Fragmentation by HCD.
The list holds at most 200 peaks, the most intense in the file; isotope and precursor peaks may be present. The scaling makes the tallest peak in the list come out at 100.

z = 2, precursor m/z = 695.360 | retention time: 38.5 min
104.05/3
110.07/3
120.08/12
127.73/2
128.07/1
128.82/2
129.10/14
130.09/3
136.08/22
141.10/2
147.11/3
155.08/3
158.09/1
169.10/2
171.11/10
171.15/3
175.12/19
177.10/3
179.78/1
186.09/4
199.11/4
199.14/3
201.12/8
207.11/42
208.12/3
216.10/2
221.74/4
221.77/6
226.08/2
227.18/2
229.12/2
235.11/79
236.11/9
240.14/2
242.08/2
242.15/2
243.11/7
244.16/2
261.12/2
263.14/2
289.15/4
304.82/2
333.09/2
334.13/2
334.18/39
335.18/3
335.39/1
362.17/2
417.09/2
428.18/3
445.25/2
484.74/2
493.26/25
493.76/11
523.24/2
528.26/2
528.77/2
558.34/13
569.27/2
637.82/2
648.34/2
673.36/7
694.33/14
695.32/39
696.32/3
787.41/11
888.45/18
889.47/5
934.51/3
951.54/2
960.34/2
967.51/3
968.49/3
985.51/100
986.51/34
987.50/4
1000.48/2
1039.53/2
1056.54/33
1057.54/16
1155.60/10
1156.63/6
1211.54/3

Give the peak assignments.
175.12 → y1
445.25 → y4
558.34 → y5
673.36 → y6
787.41 → y7
888.45 → y8
985.51 → y9
493.26 → y9^2+
1056.54 → y10
528.77 → y10^2+
235.11 → b2
334.18 → b3
158.09 → y1-NH3
968.49 → y9-NH3
484.74 → y9-NH3^2+
207.11 → a2
141.10 → int AP-CO
169.10 → int AP
171.11 → int VA
199.11 → int PT
201.12 → int DL-CO
216.10 → int TN
229.12 → int DL
263.14 → int YV
428.18 → int PTND
136.08 → Imm-Y
208.12 → a2 iso1
236.11 → b2 iso1
335.18 → b3 iso1
493.76 → y9^2+ iso1
986.51 → y9 iso1
1057.54 → y10 iso1

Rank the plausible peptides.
{"AYVAPTNDLNGVR": "99%"}